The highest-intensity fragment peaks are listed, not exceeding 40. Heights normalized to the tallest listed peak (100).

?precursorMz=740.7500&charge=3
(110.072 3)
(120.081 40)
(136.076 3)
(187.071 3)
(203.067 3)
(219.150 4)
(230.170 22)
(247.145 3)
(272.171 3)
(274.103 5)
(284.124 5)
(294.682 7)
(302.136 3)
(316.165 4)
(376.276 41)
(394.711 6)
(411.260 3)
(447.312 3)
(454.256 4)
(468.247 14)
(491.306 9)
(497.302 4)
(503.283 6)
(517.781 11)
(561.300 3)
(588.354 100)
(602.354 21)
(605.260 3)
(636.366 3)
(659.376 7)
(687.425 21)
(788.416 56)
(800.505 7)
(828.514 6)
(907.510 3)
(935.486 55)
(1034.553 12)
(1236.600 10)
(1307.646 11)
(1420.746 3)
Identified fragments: 120.081: F immonium, 187.071: internal-GE, 203.067: internal-SD, 219.150: internal-FV-CO, 230.170: tag ion, 247.145: internal-FV, 274.103: internal-SDA, 284.124: internal-VSD-H2O, 294.682: y3++, 302.136: internal-VSD, 376.276: y1, 491.306: y2, 503.283: b2, 588.354: y3, 602.354: b3, 659.376: b4, 687.425: y4, 788.416: b5, 800.505: y5, 907.510: y15-NH3++, 935.486: b6, 1034.553: b7, 1236.600: b9, 1307.646: b10, 1420.746: b11
Likeliest peptide: [TMT6plex]-C[Carbamidomethyl]LVGEFVSDALLVPDK[TMT6plex]
Confidence: high, 99%
Formula: C95[13C]8H168N20[15N]2O29S
Error: +0.2 ppm
Explained intensity: 86%
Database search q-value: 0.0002
Measured neutral mass: 2219.228 Da
Order not shown by the fragments: C1-L2, S8-D9

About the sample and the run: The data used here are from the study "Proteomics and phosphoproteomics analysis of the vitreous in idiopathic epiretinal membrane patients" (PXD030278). Sample: Homo sapiens. Experimental condition: material: vitreous humor. The protease here was trypsin. Instrument: Orbitrap Exploris 480, HCD.